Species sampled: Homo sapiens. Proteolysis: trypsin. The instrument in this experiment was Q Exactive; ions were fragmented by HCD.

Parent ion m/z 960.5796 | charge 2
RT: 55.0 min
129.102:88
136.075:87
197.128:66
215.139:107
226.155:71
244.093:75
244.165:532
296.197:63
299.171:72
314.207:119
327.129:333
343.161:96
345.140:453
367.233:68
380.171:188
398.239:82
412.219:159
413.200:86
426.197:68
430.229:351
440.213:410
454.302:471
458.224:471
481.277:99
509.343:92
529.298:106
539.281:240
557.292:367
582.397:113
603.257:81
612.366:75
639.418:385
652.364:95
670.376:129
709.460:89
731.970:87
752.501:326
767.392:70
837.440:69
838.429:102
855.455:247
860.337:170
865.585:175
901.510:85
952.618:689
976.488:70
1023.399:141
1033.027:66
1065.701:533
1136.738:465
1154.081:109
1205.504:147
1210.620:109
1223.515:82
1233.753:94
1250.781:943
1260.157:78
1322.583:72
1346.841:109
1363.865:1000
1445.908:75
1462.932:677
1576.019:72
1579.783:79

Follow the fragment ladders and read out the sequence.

A neutral mass of 1919.145 Da follows from the precursor at m/z 960.5796 with charge 2+.

Here is the y series, read from the C-terminus and starting from water plus a proton (19.018):
y2 244.165: +225.147 = a gap that could be K + P
y4 454.302: +210.137 = a gap that could be L/I + P
y5 582.397: +128.095 = K
y6 639.418: +57.021 = G
y7 752.501: +113.083 = L/I
y8 865.585: +113.084 = L/I
y9 952.618: +87.033 = S
y10 1065.701: +113.083 = L/I
y11 1136.738: +71.037 = A
y12 1250.781: +114.043 = N
y13 1363.865: +113.084 = L/I
y14 1462.932: +99.067 = V
y15 1576.019: +113.087 = L/I
Subtracting the last y ion from MH+: 344.13 = residues left unassigned

For the b series, read from the N-terminus and start from a proton (1.007):
b(n) 244.093: +243.086 = a gap that could be D + Q, or E + N, or G + W
b(n) 345.140: +101.047 = T
b(n) 458.224: +113.084 = L/I
b(n) 557.292: +99.068 = V
b(n) 670.376: +113.084 = L/I
b(n) 855.455: +185.079 = a gap that could be A + N, or G + Q

These singly charged ions give only part of the sequence: [243.086 Da]TLVLNALSLLGK[210.137 Da][225.147 Da]. Read L as L or I.

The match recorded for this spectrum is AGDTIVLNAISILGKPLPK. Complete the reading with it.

243.086: AGD, 243.086 by calculation
210.137: PL, 210.137 by calculation
225.147: PK, 225.148 by calculation
Whole peptide: calculated 1919.146 Da, measured 1919.145.

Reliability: very strong, 99%
Identified fragments: 244.165 is y2, 454.302 is y4, 582.397 is y5, 639.418 is y6, 752.501 is y7, 865.585 is y8, 952.618 is y9, 1065.701 is y10, 1136.738 is y11, 1250.781 is y12, 1363.865 is y13, 1462.932 is y14, 731.970 is y14 2+, 1576.019 is y15, 244.093 is b3, 345.140 is b4, 458.224 is b5, 557.292 is b6, 670.376 is b7, 855.455 is b9, 129.102 is y1-H2O, 226.155 is y2-H2O, 1233.753 is y12-NH3, 1346.841 is y13-NH3, 1445.908 is y14-NH3, 327.129 is b4-H2O, 440.213 is b5-H2O, 539.281 is b6-H2O, 652.364 is b7-H2O, 767.392 is b8-NH3, 837.440 is b9-H2O, 838.429 is b9-NH3, 430.229 is a5, 529.298 is a6, 197.128 is internal-TI-H2O, 215.139 is internal-TI, 296.197 is internal-TIV-H2O, 299.171 is internal-LNA, 314.207 is internal-TIV, 398.239 is internal-VLNA